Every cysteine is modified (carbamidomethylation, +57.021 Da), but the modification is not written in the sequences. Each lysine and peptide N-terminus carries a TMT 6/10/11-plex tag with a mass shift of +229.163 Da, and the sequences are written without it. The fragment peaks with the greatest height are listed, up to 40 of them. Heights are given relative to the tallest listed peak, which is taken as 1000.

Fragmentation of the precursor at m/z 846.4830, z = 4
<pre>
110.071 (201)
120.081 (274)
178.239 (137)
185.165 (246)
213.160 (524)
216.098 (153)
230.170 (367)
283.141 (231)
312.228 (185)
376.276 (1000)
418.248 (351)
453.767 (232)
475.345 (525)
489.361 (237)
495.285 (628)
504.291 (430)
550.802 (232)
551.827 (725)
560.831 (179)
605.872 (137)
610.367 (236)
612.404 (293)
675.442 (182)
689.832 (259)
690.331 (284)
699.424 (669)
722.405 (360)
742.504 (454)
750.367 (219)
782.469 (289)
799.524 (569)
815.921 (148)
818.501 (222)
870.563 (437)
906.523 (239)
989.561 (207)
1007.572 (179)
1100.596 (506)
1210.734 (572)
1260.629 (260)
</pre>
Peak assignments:
376.276 → y_1
475.345 → y_2
742.504 → y_5
799.524 → y_6
870.563 → y_7
1210.734 → y_11
605.872 → y_11^2+
722.405 → b_6
906.523 → b_8
1007.572 → b_9
989.561 → b_9-18
216.098 → internal GGT
283.141 → internal PGQ
230.170 → whole tag
Peptide matches: {"GPPPSGIATLVSGIAGGGTPGQAPGSVAGPGLVK": "good"}
Modified residues: only the fixed ones | Precursor mass error: +0.1 ppm | Matched intensity: 40% | From protein: Dynactin subunit 1 (DCTN1, A0ABI7Y8T0) | Taxon: Felis catus

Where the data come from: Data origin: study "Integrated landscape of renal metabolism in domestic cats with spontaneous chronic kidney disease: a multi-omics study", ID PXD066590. Material from Felis catus was analysed. Recorded for this sample: material: kidney medulla. Digestion of the proteins employed trypsin. Measurements were performed with Orbitrap Fusion Lumos as the instrument.